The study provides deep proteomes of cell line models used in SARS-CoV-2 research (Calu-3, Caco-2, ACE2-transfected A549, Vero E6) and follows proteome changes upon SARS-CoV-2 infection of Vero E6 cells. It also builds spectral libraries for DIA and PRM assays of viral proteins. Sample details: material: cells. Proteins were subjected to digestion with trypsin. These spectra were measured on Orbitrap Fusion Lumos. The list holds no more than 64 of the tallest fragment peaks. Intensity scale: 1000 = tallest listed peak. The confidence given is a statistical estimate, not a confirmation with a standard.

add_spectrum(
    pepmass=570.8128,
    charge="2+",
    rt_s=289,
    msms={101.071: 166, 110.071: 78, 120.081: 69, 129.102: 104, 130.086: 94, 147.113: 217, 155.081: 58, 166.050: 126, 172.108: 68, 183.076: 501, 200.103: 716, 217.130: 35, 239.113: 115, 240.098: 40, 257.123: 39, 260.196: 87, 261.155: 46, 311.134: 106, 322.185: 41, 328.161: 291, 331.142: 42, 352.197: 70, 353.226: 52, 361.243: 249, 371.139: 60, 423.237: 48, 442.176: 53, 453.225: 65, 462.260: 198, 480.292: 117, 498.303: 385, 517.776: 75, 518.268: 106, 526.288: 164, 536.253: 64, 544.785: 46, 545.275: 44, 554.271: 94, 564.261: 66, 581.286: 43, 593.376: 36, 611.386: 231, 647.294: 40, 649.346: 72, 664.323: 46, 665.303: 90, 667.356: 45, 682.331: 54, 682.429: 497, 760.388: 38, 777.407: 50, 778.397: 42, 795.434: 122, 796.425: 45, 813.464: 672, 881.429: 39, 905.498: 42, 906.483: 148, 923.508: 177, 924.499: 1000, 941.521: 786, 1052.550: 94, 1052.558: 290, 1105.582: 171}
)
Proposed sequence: AQQMALHTLK
Estimated confidence: 99%
Modifications: none; Calculated monoisotopic mass: 1139.6121 Da; Error: -0.9 ppm; Matched intensity: 78%; Bonds covered: 8 of 9; Residues the ladder does not order: A1-Q2
Assignments:
101.071 → Imm-Q
110.071 → Imm-H
129.102 → y1-H2O
130.086 → y1-NH3
147.113 → y1
172.108 → a2
183.076 → b2-NH3
200.103 → b2
239.113 → internal HT
257.123 → internal QQ
260.196 → y2
311.134 → b3-NH3
322.185 → internal ALH
328.161 → b3
331.142 → internal QMA
352.197 → internal LHT
361.243 → y3
423.237 → internal ALHT
442.176 → b4-NH3
453.225 → internal MALH
462.260 → y8-H2O(2+)
480.292 → y4-H2O
498.303 → y4
526.288 → y9-H2O(2+)
593.376 → y5-H2O
611.386 → y5
682.429 → y6
813.464 → y7
881.429 → b8
923.508 → y8-H2O
924.499 → y8-NH3
941.521 → y8
1052.558 → y9-NH3